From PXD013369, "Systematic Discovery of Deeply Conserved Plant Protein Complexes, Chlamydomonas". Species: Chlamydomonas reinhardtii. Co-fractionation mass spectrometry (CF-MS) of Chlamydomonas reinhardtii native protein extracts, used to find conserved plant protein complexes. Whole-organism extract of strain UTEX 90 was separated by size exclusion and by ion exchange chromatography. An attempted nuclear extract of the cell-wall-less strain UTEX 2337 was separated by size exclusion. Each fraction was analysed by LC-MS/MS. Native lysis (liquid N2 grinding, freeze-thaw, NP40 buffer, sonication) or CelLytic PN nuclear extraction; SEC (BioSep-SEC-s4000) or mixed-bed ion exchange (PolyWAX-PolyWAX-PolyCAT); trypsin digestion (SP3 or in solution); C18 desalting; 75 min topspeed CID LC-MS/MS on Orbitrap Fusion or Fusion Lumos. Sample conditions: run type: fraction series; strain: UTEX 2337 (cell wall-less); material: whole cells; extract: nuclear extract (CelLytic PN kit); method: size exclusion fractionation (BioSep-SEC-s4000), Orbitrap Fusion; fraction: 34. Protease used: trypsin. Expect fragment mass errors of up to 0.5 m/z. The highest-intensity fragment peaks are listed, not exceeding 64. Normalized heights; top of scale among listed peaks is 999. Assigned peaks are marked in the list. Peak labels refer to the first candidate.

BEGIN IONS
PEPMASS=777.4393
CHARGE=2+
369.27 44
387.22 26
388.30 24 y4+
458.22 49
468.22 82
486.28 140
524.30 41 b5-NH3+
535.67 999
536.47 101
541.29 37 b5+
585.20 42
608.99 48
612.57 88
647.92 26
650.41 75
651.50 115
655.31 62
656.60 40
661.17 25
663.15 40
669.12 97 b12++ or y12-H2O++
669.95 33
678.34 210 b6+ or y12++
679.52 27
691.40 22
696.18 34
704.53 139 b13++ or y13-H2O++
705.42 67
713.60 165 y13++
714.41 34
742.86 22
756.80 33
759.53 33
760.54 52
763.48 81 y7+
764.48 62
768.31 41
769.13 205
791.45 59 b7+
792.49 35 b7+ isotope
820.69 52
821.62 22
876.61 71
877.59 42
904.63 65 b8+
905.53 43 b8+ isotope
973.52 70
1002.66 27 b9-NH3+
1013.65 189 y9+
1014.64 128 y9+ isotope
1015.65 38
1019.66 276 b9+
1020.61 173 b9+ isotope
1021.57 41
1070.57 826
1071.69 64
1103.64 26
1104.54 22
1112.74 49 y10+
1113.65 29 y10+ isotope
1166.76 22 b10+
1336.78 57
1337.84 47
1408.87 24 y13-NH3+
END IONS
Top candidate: KANQVHIIDFGLAK
Estimated probability: 99%
Bond coverage: 7 of 13
Order not shown by the fragments: A2-Q4, H6-I7, G11-K14